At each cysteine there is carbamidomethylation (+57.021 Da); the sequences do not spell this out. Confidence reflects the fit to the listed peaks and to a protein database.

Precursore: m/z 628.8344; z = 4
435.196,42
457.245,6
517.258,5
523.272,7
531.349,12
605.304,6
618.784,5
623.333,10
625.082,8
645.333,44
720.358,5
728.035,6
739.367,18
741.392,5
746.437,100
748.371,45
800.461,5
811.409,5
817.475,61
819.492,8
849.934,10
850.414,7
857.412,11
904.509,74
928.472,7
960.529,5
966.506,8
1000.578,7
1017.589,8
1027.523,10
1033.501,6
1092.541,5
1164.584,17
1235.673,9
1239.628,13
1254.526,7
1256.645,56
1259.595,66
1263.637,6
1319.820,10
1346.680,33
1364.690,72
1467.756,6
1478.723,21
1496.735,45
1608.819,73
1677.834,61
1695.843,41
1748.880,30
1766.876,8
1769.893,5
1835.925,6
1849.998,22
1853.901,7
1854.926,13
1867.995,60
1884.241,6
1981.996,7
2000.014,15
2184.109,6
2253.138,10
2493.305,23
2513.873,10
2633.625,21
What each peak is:
435.196,b3
531.349,y4
623.333,y17^3+
645.333,b5
728.035,b19^3+
739.367,b13-H2O^2+
746.437,y6
748.371,b13^2+
800.461,y7-NH3
817.475,y7
857.412,b7
904.509,y8
1000.578,y9-NH3
1017.589,y9
1027.523,b9
1164.584,b10
1263.637,b11
1346.680,b12-H2O
1364.690,b12
1478.723,b13-NH3
1608.819,b14
1677.834,b15-H2O
1695.843,b15
1748.880,b16-H2O
1766.876,b16
1835.925,b17-H2O
1849.998,y17-H2O
1853.901,b17
1867.995,y17
1981.996,b18
2253.138,b20
Suggested sequence: RDYPLPDVAHVTMLSASQK[+72.0211]ALK (confidence 0.90)
Precursor mass error: -2.8 ppm
Intensity explained: 69%
Cleavages seen: 15 of 21
Precursor neutral mass: 2511.308 Da
Order not shown by the fragments: R1-Y3, P4-L5, P6-D7, V8-A9, L21-K22

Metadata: Sample origin: Mus musculus. Recorded for this sample: material: kidney. The proteins had been digested by trypsin. Data acquired on timsTOF Pro. Charge deconvolution was applied to those fragments whose charge was readable.